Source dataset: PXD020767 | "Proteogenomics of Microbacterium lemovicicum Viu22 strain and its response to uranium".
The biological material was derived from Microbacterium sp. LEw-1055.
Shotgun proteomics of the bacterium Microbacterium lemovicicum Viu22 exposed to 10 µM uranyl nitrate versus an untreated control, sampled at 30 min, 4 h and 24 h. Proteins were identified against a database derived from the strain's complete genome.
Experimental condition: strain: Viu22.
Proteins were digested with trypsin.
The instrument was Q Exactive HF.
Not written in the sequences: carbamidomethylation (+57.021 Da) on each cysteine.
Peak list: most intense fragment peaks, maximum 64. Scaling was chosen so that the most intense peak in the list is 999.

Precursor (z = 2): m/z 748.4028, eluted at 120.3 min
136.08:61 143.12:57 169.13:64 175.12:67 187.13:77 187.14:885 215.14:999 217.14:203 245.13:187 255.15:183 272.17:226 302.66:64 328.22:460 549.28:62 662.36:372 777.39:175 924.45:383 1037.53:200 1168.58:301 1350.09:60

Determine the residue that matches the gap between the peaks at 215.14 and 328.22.
It works out to 113.08, which fits leucine or isoleucine (L/I) (residue mass 113.08).

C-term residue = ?
Residue: arginine (R).

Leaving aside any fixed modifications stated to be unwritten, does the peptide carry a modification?
Negative.

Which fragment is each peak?
y1 +R 175.12, y2 +P 272.17, y4 +YN 549.28, y5 +I 662.36, y6 +D 777.39, y7 +F 924.45, y8 +I 1037.53, y9 +M 1168.58, b2 +TL 215.14, b3 +I 328.22, y2-NH3 255.15, a2 187.14, internal IM-CO 217.14, internal IM 245.13, imm(Y) 136.08

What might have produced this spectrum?
TLIMIFDIYNPR
Certainty: very high, 99%

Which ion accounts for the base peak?
The annotation at m/z 215.14 is b2, which stands for the first 2 residues (TL), charge 1+.

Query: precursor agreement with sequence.
Calculation gives m/z 748.4025, hence an error of +0.4 ppm.

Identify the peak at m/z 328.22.
The peak at m/z 328.22 comes from b3, that is, the first 3 residues (TLI), charge 1+.